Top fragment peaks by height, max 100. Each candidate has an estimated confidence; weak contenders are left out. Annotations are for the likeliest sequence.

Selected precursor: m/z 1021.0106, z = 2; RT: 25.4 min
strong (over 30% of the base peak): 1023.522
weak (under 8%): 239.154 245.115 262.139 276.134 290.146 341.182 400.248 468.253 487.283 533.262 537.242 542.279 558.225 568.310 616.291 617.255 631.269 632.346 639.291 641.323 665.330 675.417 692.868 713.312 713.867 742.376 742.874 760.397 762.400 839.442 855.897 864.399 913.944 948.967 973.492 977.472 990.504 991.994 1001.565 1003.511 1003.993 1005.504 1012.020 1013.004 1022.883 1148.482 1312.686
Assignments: {"y2": 262.139, "y4": 533.262, "y5": 632.346, "y6": 760.397, "y8": 973.492, "y11": 1312.686, "y12^2": 713.867, "y13^2": 742.376, "y15^2": 864.399, "y16^2": 913.944, "y2-NH3": 245.115, "y15-NH3^2": 855.897, "p-H2O^2": 1012.020, "y13^2 isotope": 742.874}
Possible sequences: {"LTVEDGNPEINVQVDRDK": 0.99}
Calculated monoisotopic mass: 2040.0124 Da
Mass error: -2.8 ppm
Backbone bonds with an ion: 10 of 17
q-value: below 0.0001
Residues the ladder does not order: L1-T2, E4-D5, P8-I10, N11-V12, D15-R16, D17-K18

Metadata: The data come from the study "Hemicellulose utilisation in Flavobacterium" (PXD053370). The specimen is from Flavobacterium sp. F52. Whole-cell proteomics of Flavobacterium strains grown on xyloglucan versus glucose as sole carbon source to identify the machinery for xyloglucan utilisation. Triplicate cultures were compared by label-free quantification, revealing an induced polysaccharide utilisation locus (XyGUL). Sample details: strain: DSM2064 (UW101); material: whole cells; medium: minimal A medium with xyloglucan. Proteins were proteolysed with trypsin. Acquired on Orbitrap Fusion.